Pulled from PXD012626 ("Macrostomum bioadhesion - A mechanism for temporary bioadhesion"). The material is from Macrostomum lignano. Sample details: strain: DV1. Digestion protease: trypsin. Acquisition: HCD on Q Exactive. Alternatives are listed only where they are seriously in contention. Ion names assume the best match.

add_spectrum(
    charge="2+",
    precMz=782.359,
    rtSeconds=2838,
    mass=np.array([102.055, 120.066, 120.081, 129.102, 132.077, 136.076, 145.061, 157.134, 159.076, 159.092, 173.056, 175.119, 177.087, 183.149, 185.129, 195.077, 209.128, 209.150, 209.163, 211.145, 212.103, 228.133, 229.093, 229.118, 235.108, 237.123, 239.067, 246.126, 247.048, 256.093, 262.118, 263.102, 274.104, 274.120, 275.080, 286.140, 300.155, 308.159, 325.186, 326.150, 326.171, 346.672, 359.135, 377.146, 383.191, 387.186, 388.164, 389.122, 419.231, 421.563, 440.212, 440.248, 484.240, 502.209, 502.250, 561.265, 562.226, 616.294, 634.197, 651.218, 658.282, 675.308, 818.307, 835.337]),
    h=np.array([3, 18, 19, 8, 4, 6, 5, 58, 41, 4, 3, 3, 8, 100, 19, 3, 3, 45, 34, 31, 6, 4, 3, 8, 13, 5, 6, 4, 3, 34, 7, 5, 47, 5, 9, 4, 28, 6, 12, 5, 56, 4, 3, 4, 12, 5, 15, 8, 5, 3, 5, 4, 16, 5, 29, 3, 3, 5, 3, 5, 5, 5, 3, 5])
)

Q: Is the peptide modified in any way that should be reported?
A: Yes, modified as follows: carbamidomethylation on C7.

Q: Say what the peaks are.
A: 120.07 (y1+ +T), 177.09 (y2+ +G), 502.25 (y5+ +PID), 616.29 (y6+ +N), 185.13 (b2+ +AI), 300.16 (b3+ +D), 561.27 (b5+ +FN), 675.31 (b6+ +N), 835.34 (b7+ +C[Carbamidomethyl]), 102.06 (y1-H2O+), 159.08 (y2-H2O+), 274.10 (y3-H2O+), 387.19 (y4-H2O+), 484.24 (y5-H2O+), 658.28 (b6-NH3+), 818.31 (b7-NH3+), 157.13 (a2+), 286.14 (internal-IDG), 325.19 (internal-LNP), 326.17 (internal-PID), 377.15 (internal-DFN), 383.19 (internal-PIDG), 388.16 (internal-NC[Carbamidomethyl]L), 389.12 (internal-NNC[Carbamidomethyl]), 440.21 (internal-NPID), 502.21 (internal-NNC[Carbamidomethyl]L), 120.08 (immonium F)

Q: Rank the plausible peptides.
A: AIDFNNC[Carbamidomethyl]LNPIDGT (0.99)

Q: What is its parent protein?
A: Vitellogenin domain-containing protein (A0A1I8JCU4), residues 216 to 229; it is shared, with other genes numbering 2.